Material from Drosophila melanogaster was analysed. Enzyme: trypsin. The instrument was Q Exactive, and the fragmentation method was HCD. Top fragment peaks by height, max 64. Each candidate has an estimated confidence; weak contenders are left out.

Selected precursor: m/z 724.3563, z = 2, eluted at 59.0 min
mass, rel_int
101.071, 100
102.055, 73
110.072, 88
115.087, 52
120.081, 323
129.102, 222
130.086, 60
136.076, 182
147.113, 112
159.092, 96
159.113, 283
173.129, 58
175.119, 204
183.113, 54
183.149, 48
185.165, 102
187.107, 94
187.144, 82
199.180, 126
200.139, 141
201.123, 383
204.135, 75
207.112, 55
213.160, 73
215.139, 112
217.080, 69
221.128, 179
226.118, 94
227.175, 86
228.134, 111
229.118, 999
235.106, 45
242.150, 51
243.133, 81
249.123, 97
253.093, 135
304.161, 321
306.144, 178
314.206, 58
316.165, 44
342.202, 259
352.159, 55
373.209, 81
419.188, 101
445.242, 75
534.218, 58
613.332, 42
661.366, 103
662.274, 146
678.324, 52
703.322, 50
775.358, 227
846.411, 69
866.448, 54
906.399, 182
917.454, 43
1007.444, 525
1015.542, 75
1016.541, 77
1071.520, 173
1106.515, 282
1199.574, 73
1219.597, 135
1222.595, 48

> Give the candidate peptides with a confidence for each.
{"VEIVTMIQDDER": "99%"}

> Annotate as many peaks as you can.
101.071 imm. Q; 102.055 imm. E; 175.119 y1; 185.165 int(IV-CO); 201.123 a2; 213.160 int(IV); 215.139 int(EI-CO); 229.118 b2; 242.150 int(IQ); 243.133 int(EI); 304.161 y2; 314.206 a3; 342.202 b3; 419.188 y3; 534.218 y4; 662.274 y5; 775.358 y6; 906.399 y7; 1007.444 y8; 1106.515 y9; 1219.597 y10